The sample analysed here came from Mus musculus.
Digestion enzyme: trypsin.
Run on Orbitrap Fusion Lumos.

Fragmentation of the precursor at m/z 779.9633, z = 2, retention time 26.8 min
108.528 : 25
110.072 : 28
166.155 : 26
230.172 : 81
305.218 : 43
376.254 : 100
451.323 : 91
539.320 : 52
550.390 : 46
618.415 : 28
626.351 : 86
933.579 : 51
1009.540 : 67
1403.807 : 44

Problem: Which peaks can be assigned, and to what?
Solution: 451.323 [y1 +K[TMTpro]]; 550.390 [y2 +V]; 933.579 [y6]; 376.254 [b1 +[TMTpro]-A]; 539.320 [b2 +Y]; 626.351 [b3 +S]; 1009.540 [b7]; 305.218 [whole tag]

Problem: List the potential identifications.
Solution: [TMTpro]-AYSPSAQVK[TMTpro]
Estimated confidence: confident

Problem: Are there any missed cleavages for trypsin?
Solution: Zero.

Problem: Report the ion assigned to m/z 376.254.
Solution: m/z 376.254 is identified as b1, representing the first residue (A), charge 1+.

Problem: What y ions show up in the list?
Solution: y1, y2 and y6.